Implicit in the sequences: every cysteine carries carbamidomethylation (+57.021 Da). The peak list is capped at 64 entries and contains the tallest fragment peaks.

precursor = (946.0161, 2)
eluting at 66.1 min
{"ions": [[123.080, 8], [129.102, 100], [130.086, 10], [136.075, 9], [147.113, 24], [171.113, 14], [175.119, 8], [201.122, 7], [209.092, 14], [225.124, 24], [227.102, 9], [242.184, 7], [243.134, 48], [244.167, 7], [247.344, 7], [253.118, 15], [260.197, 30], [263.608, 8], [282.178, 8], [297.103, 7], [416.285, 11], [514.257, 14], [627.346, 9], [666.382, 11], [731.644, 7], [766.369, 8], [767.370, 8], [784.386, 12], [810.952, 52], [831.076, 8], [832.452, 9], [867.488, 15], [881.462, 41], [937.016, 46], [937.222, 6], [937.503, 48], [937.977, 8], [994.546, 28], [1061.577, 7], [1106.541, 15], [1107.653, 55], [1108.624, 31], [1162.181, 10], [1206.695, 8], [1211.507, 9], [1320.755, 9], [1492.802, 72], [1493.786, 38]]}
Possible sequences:
1) [Acetyl]-DIKGDNVLINTYSGVLK - 0.99
Chemical formula: C84H139N21O28; Monoisotopic mass: 1890.0098 Da; Matched intensity: 70%; Backbone bonds with an ion: 12 of 16; Measured neutral mass: 1890.018 Da; Stretches of unproven order: G4-D5, N10-T11, Y12-S13, G14-V15
Peak assignments: 129.102 y1-H2O, 1492.802 y14, 1107.653 y10, 810.952 y15++, 243.134 a2, 937.503 prec-NH3++, 937.016 prec-H2O++, 881.462 y8, 260.197 y2, 994.546 y9, 147.113 y1, 253.118 b2-H2O, 867.488 y16++, 784.386 b7, 666.382 y6, 416.285 y4, 130.086 y1-NH3, 136.075 immonium Y, 1320.755 y12, 767.370 b7-NH3, 1206.695 y11, 766.369 b7-H2O, 242.184 y2-H2O

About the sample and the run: Species sampled: Homo sapiens. Conditions of this sample: tag: HA. Digestion protease: trypsin. Fragmentation used: HCD.